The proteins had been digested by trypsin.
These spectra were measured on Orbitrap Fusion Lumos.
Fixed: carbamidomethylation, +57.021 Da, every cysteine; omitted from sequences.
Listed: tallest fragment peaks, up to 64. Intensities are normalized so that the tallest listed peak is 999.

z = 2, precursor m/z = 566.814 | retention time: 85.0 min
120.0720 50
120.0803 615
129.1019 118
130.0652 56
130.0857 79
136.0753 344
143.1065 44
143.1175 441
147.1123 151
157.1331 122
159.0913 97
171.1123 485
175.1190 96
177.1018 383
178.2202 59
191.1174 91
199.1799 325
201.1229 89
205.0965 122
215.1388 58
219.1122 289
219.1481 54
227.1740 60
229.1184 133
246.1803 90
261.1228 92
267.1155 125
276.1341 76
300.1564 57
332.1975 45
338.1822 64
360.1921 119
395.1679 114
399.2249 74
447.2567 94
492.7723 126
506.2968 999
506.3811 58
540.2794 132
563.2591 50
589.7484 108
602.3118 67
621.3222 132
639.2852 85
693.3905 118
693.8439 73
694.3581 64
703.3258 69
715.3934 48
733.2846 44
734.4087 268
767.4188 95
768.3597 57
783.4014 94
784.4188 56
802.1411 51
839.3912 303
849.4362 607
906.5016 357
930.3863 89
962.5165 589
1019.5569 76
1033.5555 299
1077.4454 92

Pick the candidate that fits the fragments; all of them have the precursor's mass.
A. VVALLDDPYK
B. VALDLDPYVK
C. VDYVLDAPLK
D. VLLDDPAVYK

(B)
Matched b and y ions by option: 2 for A, 10 for B, 2 for C and 2 for D.

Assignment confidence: high
Fragment annotation: 129.1019 -> y_1-H2O | 130.0857 -> y_1-NH3 | 136.0753 -> imm. Y | 143.1175 -> a_2 | 147.1123 -> y_1 | 171.1123 -> b_2 | 201.1229 -> LD-CO internal | 229.1184 -> LD internal | 246.1803 -> y_2 | 261.1228 -> PY internal | 300.1564 -> ALD internal | 360.1921 -> PYV internal | 399.2249 -> b_4 | 506.2968 -> y_4 | 621.3222 -> y_5 | 734.4087 -> y_6 | 849.4362 -> y_7 | 962.5165 -> y_8 | 1033.5555 -> y_9